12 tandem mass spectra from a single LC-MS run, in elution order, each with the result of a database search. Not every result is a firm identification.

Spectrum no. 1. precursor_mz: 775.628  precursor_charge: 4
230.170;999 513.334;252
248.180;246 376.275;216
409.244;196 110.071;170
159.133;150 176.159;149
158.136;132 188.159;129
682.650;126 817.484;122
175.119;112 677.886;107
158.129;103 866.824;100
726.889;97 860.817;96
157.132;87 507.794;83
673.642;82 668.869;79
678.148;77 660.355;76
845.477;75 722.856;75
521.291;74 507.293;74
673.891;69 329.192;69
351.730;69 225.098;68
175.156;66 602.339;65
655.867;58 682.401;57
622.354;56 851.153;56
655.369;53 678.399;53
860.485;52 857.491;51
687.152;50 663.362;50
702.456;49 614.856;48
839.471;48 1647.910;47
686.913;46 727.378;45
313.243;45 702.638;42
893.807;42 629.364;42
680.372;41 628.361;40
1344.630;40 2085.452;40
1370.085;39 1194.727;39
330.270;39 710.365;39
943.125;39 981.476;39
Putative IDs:
1) [TMT6plex]-K[TMT6plex]DDSHSAEDS[Phospho]EDEK[TMT6plex]EDHK[TMT6plex] via the M+2 peak 0.55
2) [TMT6plex]-K[TMT6plex]DDSHS[Phospho]AEDSEDEK[TMT6plex]EDHK[TMT6plex] via the M+2 peak 0.35
The peaks do not settle the modification site.
Peak annotations for the leading candidate:
230.170 → whole tag
513.334 → y2
376.275 → y1
409.244 → b3++
110.071 → Imm-H
817.484 → b3
521.291 → b5++
351.730 → b2++
622.354 → y6++
702.456 → b2
629.364 → y3 13C
628.361 → y3

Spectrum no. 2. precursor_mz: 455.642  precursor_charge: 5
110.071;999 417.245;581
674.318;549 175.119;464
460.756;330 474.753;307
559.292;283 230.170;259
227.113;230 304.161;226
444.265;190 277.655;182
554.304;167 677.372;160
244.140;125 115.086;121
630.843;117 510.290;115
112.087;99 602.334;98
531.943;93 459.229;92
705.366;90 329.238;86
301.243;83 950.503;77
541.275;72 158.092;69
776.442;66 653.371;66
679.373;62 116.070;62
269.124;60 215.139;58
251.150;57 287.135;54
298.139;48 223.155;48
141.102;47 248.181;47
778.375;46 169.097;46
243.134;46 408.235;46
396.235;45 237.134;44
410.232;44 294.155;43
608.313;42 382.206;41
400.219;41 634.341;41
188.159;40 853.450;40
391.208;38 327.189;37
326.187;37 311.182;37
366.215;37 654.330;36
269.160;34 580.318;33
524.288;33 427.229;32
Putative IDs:
1) [TMT6plex]-VDDDSRPPGRPAEVHLER 0.99
Peak annotations:
110.071 → Imm-H
417.245 → y3
674.318 → b4
175.119 → y1
559.292 → b3
230.170 → whole tag
304.161 → y2
444.265 → b2
277.655 → y4++
554.304 → y4
244.140 → internal-SR
630.843 → y11++
112.087 → Imm-R-NH3
459.229 → b6++
329.238 → b1
301.243 → a1
950.503 → y8
541.275 → b13+++
158.092 → y1-NH3
653.371 → y5
679.373 → y12++
215.139 → internal-LE-CO
251.150 → internal-HL
287.135 → y2-NH3
298.139 → internal-PAE
223.155 → internal-HL-CO
141.102 → internal-PA-CO
169.097 → internal-PA
243.134 → internal-LE
408.235 → internal-RPPG
237.134 → internal-VH
608.313 → internal-PGRPAE
400.219 → y3-NH3
853.450 → y7
327.189 → y5++
311.182 → internal-PGR
654.330 → b10-NH3++
427.229 → y7++

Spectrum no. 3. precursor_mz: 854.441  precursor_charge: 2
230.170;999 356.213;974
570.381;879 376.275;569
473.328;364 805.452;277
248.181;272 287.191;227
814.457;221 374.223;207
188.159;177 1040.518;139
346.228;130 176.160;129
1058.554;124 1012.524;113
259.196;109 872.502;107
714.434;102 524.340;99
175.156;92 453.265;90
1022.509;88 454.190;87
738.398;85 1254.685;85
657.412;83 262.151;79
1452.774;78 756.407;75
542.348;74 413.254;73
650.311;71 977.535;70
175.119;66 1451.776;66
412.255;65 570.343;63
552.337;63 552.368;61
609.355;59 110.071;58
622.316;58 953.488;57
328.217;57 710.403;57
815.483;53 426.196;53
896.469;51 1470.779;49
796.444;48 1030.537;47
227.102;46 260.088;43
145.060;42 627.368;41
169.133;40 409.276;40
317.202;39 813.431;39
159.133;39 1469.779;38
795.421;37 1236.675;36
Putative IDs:
1) [TMT6plex]-GS[Phospho]PVGEGTGSPPK[TMT6plex] 0.99
Peak annotations:
230.170 → whole tag
356.213 → b2-H3PO4
570.381 → y3
376.275 → y1
473.328 → y2
805.452 → prec-H3PO4++
287.191 → b1
1040.518 → b10-H3PO4
259.196 → a1
872.502 → y7
714.434 → y5
453.265 → b3-H3PO4
454.190 → b2
738.398 → b6-H3PO4
1254.685 → y11
657.412 → y4
650.311 → b4
552.337 → b4-H3PO4
552.368 → y3-H2O
609.355 → b5-H3PO4
622.316 → a4
953.488 → b9-H3PO4
815.483 → y6
426.196 → a2
896.469 → b8-H3PO4
145.060 → internal-GS
795.421 → b7-H3PO4
1236.675 → y11-H2O

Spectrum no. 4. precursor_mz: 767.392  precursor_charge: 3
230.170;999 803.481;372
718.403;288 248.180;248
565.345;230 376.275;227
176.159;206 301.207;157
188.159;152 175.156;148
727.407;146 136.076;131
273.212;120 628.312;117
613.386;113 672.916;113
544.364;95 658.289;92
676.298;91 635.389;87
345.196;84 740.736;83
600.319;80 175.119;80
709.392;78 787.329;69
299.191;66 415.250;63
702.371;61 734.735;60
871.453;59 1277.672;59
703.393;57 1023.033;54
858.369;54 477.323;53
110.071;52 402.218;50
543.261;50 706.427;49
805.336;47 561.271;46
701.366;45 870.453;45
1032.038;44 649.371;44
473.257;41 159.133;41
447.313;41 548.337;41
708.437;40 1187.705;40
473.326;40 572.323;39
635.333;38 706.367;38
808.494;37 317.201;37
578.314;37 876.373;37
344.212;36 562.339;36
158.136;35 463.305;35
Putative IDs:
1) [TMT6plex]-SEDDEAPS[Phospho]K[TMT6plex]PAGTTK[TMT6plex] 0.95
Peak annotations:
230.170 → whole tag
803.481 → y6
376.275 → y1
658.289 → b4-H2O
676.298 → b4
635.389 → y4
787.329 → b5-H2O
734.735 → prec-H3PO4+++
858.369 → b6-H2O
477.323 → y2
543.261 → b3-H2O
706.427 → y5
805.336 → b5
561.271 → b3
870.453 → y12++
317.201 → b1
876.373 → b6

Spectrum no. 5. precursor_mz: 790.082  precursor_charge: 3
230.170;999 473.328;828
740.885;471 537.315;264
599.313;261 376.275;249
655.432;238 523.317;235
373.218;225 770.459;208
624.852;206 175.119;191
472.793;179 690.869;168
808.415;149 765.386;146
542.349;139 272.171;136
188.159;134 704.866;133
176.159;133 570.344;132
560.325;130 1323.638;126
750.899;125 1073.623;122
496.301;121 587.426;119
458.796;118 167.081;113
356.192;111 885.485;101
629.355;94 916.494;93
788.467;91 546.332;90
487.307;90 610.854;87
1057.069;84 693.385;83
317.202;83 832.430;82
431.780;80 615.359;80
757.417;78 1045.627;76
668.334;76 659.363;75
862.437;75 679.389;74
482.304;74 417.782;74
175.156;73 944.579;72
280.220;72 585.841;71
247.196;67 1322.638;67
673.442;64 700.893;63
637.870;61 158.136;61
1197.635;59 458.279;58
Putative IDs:
1) [TMT6plex]-S[Phospho]DQRENSPVQSIRSPK[TMT6plex] via the M+2 peak 0.15
2) [TMT6plex]-K[TMT6plex]DITT[Phospho]S[Phospho]ADQIAEVK[TMT6plex] via the M+2 peak 0.10
3) [TMT6plex]-K[TMT6plex]DIT[Phospho]TS[Phospho]ADQIAEVK[TMT6plex] via the M+2 peak 0.05
4) [TMT6plex]-K[TMT6plex]DIT[Phospho]T[Phospho]SADQIAEVK[TMT6plex] via the M+2 peak 0.05
Peak annotations for the leading candidate:
230.170 → whole tag
473.328 → y2
376.275 → y1
542.349 → y3-H2O
272.171 → y3-NH3++
458.796 → y6++

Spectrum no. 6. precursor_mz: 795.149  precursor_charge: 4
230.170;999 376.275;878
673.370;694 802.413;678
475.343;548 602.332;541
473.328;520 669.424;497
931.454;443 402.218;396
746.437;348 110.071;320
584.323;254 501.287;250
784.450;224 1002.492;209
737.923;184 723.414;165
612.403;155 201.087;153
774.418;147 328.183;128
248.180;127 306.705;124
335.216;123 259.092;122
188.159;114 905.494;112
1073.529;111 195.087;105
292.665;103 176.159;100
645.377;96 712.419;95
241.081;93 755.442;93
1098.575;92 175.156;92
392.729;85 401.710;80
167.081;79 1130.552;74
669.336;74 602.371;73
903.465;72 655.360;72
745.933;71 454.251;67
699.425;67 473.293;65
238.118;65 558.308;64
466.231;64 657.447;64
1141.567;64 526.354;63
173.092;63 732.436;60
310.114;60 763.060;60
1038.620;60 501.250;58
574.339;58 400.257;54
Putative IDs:
1) [TMT6plex]-GDVTAEEAAGAS[Phospho]PAK[TMT6plex]ANGQEN[Deamidated]GHVK[TMT6plex] via the M+1 peak 0.90
Peak annotations:
230.170 → whole tag
376.275 → y1
673.370 → b5
802.413 → b6
475.343 → y2
602.332 → b4
669.424 → y4
931.454 → b7
402.218 → b2
110.071 → Imm-H
584.323 → b4-H2O
501.287 → b3
784.450 → y5
1002.492 → b8
612.403 → y3
201.087 → internal-AE
774.418 → a6
306.705 → y3++
335.216 → y4++
259.092 → internal-EE
1073.529 → b9
195.087 → internal-GH
645.377 → a5
241.081 → internal-EE-H2O
1098.575 → y8
392.729 → y5++
1130.552 → b10
903.465 → a7
655.360 → b5-H2O
473.293 → a3
526.354 → internal-PAK[TMT6plex]
173.092 → internal-TA
310.114 → internal-N[Deamidated]GH
574.339 → a4

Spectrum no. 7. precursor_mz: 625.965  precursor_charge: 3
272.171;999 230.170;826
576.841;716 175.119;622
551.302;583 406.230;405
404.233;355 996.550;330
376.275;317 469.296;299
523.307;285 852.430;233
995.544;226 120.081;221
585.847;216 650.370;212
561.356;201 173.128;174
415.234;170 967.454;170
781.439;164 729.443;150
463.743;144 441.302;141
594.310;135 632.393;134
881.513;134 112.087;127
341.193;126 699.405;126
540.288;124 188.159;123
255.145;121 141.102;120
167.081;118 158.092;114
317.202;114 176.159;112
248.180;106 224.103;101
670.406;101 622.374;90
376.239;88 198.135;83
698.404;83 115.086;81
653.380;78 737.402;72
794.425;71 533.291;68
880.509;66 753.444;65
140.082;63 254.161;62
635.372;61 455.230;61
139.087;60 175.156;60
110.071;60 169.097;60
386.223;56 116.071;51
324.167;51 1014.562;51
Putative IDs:
1) [TMT6plex]-SSFVSDN[Deamidated]S[Phospho]LNRSPR 0.85
2) [TMT6plex]-SSFVSDNSLNRS[Phospho]PR via the M+1 peak 0.05
Peak annotations for the leading candidate:
272.171 → y2
230.170 → whole tag
175.119 → y1
551.302 → b3
406.230 → y7-H3PO4++
404.233 → b2
523.307 → a3
852.430 → b6
120.081 → Imm-F
650.370 → b4
967.454 → b7
463.743 → y8-H3PO4++
112.087 → Imm-R-NH3
341.193 → y3-H2O
255.145 → y2-NH3
158.092 → y1-NH3
317.202 → b1
622.374 → a4
376.239 → a2
737.402 → b5
533.291 → b3-H2O
254.161 → y2-H2O
386.223 → b2-H2O

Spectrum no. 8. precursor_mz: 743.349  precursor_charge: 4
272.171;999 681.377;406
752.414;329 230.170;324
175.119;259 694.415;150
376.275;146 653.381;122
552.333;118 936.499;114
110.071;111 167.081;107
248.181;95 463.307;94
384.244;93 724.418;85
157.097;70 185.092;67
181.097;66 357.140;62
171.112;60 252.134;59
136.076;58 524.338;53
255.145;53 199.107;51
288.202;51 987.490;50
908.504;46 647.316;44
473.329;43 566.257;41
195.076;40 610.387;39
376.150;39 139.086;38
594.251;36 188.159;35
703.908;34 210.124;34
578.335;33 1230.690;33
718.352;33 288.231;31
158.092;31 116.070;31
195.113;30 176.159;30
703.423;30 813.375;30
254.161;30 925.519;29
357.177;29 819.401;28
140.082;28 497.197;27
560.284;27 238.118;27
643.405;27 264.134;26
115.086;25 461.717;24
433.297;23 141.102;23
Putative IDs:
1) [TMT6plex]-PGPAEAPSPTASPSGDAS[Phospho]PPATAPYDPR 0.45
2) [TMT6plex]-PGPAEAPSPTAS[Phospho]PSGDASPPATAPYDPR 0.30
3) [TMT6plex]-PGPAEAPSPTASPS[Phospho]GDASPPATAPYDPR 0.05
The peaks do not settle the modification site.
Peak annotations for the leading candidate:
272.171 → y2
681.377 → b5
752.414 → b6
230.170 → whole tag
175.119 → y1
653.381 → a5
552.333 → b4
936.499 → b8
167.081 → internal-PS-H2O
384.244 → b2
724.418 → a6
157.097 → internal-PS-CO
185.092 → internal-PS
181.097 → internal-PT-H2O
357.140 → internal-PSGD
171.112 → internal-PT-CO
136.076 → Imm-Y
524.338 → a4
255.145 → y2-NH3
199.107 → internal-PT
987.490 → y9
908.504 → a8
647.316 → y5
376.150 → internal-PYD
718.352 → y6
158.092 → y1-NH3
195.113 → internal-PP
254.161 → y2-H2O
357.177 → internal-SPTA
819.401 → y7

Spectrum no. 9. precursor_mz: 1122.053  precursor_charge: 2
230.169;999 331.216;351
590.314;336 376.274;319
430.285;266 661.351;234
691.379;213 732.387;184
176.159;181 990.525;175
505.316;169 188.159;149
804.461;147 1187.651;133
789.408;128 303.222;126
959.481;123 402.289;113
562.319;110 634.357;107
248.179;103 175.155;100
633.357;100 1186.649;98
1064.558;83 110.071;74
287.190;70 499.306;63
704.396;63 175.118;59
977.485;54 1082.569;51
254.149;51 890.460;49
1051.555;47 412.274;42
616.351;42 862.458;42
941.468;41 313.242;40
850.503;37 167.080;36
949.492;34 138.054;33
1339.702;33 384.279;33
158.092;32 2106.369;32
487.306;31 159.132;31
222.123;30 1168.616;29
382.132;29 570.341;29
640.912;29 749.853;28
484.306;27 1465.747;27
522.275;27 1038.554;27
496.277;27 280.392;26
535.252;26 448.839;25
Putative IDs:
1) [TMT6plex]-TVC[Carbamidomethyl]AAGTS[Phospho]PVGEIGEEK[TMT6plex] 0.99
Peak annotations:
230.169 → whole tag
331.216 → b1
590.314 → b3
376.274 → y1
430.285 → b2
661.351 → b4
691.379 → y4
732.387 → b5
990.525 → y7
505.316 → y2
804.461 → y5
1187.651 → y9 13C
789.408 → b6
303.222 → a1
959.481 → b8-H3PO4
402.289 → a2
562.319 → a3
634.357 → y3
633.357 → a4
1186.649 → y9
704.396 → a5
254.149 → internal-PVG
890.460 → b7
412.274 → b2-H2O
616.351 → y3-H2O
862.458 → a7
487.306 → y2-H2O
496.277 → internal-PVGEI

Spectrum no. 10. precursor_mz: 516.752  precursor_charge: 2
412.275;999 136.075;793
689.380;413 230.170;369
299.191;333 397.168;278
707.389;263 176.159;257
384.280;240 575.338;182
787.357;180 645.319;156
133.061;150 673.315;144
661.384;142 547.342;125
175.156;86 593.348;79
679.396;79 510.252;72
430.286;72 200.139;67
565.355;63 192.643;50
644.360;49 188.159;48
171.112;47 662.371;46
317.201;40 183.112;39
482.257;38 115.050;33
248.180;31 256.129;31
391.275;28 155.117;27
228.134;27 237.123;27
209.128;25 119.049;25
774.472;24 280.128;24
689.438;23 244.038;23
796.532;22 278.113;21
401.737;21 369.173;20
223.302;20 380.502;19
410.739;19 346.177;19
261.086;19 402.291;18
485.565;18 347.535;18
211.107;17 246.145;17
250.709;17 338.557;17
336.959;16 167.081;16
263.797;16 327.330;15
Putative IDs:
1) [TMT6plex]-S[Phospho]LYNLGG 0.98
Peak annotations:
412.275 → b2-H3PO4
136.075 → Imm-Y
689.380 → b4-H3PO4
230.170 → whole tag
397.168 → b1
575.338 → b3-H3PO4
787.357 → b4
645.319 → a3
133.061 → y2
673.315 → b3
510.252 → b2
171.112 → internal-LG
482.257 → a2
115.050 → y2-H2O
228.134 → y3-H2O
278.113 → internal-YN
369.173 → a1
246.145 → y3

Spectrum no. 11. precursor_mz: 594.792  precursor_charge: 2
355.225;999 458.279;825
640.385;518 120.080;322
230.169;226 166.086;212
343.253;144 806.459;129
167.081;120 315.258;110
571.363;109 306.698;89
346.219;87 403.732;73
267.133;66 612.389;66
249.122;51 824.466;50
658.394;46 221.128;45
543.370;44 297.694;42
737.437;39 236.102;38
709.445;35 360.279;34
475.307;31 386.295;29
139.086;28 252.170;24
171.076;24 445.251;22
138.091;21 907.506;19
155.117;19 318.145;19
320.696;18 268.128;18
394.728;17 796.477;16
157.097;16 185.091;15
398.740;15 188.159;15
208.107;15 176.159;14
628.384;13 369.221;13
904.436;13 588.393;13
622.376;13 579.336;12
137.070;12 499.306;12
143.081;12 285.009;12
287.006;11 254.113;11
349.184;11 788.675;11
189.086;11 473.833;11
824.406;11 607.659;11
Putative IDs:
1) [TMT6plex]-IDIS[Phospho]PSTF 0.95
Peak annotations:
458.279 → b2
640.385 → b4-H3PO4
120.080 → Imm-F
230.169 → whole tag
166.086 → y1
343.253 → b1
167.081 → internal-PS-H2O
315.258 → a1
571.363 → b3
267.133 → y2
249.122 → y2-H2O
824.466 → b6-H3PO4
543.370 → a3
737.437 → b5-H3PO4
171.076 → internal-ST-H2O
157.097 → internal-PS-CO
185.091 → internal-PS
904.436 → b6-H2O
189.086 → internal-ST

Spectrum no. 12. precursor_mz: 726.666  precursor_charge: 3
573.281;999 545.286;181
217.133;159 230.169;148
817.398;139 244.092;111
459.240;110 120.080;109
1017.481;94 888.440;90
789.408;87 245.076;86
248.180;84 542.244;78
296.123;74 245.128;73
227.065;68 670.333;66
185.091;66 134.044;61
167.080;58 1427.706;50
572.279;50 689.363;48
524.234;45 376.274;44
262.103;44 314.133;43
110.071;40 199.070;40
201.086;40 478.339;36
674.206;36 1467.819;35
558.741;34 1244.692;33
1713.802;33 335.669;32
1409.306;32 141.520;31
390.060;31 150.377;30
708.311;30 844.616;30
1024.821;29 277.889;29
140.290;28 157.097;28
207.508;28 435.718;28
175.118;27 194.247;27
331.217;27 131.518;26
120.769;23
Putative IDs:
1) [TMT6plex]-DGGNPFAEPSELDNPFQD 0.90
Peak annotations:
573.281 → b4
545.286 → a4
217.133 → internal-PF-CO
230.169 → whole tag
817.398 → b6
244.092 → y2-H2O
459.240 → b3
120.080 → Imm-F
1017.481 → b8
888.440 → b7
789.408 → a6
245.076 → y2-NH3
542.244 → internal-PSELD
296.123 → internal-EPS-H2O
245.128 → internal-PF
670.333 → b5
185.091 → internal-PS
134.044 → y1
167.080 → internal-PS-H2O
262.103 → y2
314.133 → internal-EPS
201.086 → internal-AE
157.097 → internal-PS-CO

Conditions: The origin of the sample is Homo sapiens. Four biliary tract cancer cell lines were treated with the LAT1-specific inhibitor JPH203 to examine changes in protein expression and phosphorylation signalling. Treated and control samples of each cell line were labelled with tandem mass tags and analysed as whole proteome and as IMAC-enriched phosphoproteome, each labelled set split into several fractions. Sample conditions: strain: KKU-213; material: biliary tract cancer cells; extract: IMAC phosphopeptide enrichment. Peptides were produced with trypsin as the protease. Instrument = Q Exactive.